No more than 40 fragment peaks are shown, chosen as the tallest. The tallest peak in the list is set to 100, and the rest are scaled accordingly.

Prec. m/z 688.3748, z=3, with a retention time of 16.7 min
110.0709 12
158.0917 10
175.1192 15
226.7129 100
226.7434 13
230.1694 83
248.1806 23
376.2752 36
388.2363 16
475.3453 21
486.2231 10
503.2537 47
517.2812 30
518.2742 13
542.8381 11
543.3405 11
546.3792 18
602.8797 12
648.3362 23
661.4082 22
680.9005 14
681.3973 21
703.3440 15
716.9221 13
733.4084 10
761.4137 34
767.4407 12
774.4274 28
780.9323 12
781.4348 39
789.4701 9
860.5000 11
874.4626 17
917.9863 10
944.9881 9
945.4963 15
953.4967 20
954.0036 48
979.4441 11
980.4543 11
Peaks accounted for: 175.1192 -> y1 +R | 503.2537 -> y5 | 703.3440 -> y7 +AE | 979.4441 -> y9 +FE | 388.2363 -> b2 +(+229.16)-SA | 517.2812 -> b3 +E | 542.8381 -> b6++ +PIK(+229.16) | 680.9005 -> b8++ +FE | 780.9323 -> b10++ +AE | 944.9881 -> b14++ | 158.0917 -> y1-NH3 | 486.2231 -> y5-NH3 | 230.1694 -> tag ion | 543.3405 -> b6++ isotope | 681.3973 -> b8++ isotope | 945.4963 -> b14++ isotope | 980.4543 -> y9 isotope
Ranked matches:
* (+229.16)-SAEPIK(+229.16)FEAEPSSGR: 0.90
Modifications: a TMT 6/10/11-plex tag on the N-terminus and a TMT 6/10/11-plex tag on K6 | Chemical formula: C85[13C]8H149N21[15N]2O29 | Theoretical neutral mass: 2062.1101 Da | Precursor mass error: -3.6 ppm | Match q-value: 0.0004 | Precursor neutral mass: 2062.103 Da | Order taken from the database: S1-A2, P4-K6, F7-E8, A9-E10, P11-G14

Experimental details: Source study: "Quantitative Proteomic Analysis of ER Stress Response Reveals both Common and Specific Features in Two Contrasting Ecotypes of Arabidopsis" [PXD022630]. Source organism: Arabidopsis thaliana. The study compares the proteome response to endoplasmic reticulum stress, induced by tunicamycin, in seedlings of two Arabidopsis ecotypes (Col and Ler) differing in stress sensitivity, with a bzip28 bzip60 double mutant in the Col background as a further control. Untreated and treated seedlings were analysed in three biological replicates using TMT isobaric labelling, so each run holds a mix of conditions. The sample: material: whole seedlings. Protein cleavage by trypsin. Fragmentation was carried out by HCD, with Q Exactive as the instrument.